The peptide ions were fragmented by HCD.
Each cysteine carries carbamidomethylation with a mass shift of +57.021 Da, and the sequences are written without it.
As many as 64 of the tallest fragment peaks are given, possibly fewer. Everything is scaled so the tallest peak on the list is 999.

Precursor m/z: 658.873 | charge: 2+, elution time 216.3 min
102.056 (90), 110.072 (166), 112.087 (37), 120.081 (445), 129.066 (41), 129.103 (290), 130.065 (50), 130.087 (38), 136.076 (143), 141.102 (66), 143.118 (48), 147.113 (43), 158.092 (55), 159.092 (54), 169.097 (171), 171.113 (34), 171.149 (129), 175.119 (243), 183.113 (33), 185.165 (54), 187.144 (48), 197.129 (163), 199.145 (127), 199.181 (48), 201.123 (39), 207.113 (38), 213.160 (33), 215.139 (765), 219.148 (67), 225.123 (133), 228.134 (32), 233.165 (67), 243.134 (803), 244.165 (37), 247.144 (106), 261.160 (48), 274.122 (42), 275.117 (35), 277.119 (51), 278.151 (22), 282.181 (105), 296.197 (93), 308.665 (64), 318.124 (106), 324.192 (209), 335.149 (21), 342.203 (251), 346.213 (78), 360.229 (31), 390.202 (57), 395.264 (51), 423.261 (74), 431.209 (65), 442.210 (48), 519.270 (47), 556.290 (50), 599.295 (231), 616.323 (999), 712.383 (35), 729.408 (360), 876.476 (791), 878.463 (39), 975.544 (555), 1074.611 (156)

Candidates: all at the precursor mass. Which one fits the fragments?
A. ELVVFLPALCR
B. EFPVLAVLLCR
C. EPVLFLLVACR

A: ELVVFLPALCR.

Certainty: confident, 99%
Fragment ions: 102.06 is a1, 112.09 is immonium R-NH3, 120.08 is immonium F, 141.10 is PA-CO internal, 158.09 is y1-NH3, 169.10 is PA internal, 171.15 is VV-CO internal, 175.12 is y1, 185.17 is LV-CO internal, 199.15 is VV internal, 213.16 is LV internal, 215.14 is a2, 219.15 is VF-CO internal, 225.12 is b2-H2O, 233.17 is FL-CO internal, 243.13 is b2, 247.14 is VF internal, 261.16 is FL internal, 274.12 is LC internal, 282.18 is LPA internal, 308.67 is y5++, 318.12 is y2-NH3, 324.19 is b3-H2O, 335.15 is y2, 342.20 is b3, 346.21 is VVF internal, 360.23 is VFL internal, 395.26 is LPAL internal, 423.26 is b4-H2O, 431.21 is y3-NH3, 442.21 is PALC internal, 519.27 is y4, 599.30 is y5-NH3, 616.32 is y5, 712.38 is y6-NH3, 729.41 is y6, 876.48 is y7, 975.54 is y8, 1074.61 is y9